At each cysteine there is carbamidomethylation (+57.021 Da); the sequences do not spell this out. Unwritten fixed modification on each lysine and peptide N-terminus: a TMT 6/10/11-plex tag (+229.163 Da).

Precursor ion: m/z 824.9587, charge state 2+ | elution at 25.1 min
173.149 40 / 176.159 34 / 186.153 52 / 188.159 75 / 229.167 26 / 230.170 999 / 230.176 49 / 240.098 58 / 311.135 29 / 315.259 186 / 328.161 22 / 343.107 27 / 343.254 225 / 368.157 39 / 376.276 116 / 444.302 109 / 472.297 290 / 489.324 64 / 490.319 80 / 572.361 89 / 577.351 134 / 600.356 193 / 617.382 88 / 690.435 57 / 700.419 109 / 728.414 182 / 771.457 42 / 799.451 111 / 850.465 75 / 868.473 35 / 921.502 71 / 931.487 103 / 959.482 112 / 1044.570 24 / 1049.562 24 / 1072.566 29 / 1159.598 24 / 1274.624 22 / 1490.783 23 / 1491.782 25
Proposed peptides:
  LEQQACLSNK	0.99
Error: +0.5 ppm
Intensity explained: 83%
Bond coverage: 9 of 9
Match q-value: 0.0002
Protein match: SPARC/osteonectin, cwcv and kazal like domains proteoglycan 2 (Spock2, A0ABK0M3A9)
Protein positions: 161-170
Measured neutral mass: 1647.903 Da
Labelled peaks:
m/z 230.17: whole tag
m/z 315.26: a1
m/z 328.16: internal-QQA
m/z 343.25: b1
m/z 376.28: y1
m/z 444.30: a2
m/z 472.30: b2
m/z 490.32: y2
m/z 572.36: a3
m/z 577.35: y3
m/z 600.36: b3
m/z 690.44: y4
m/z 700.42: a4
m/z 728.41: b4
m/z 771.46: a5
m/z 799.45: b5
m/z 850.47: y5
m/z 921.50: y6
m/z 931.49: a6
m/z 959.48: b6
m/z 1044.57: a7
m/z 1049.56: y7
m/z 1072.57: b7
m/z 1159.60: b8

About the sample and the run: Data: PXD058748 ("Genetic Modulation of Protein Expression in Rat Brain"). Sample origin: Rattus norvegicus. The peptides result from digestion with trypsin. Mass spectrometer: Orbitrap Fusion. Fragmentation method: HCD.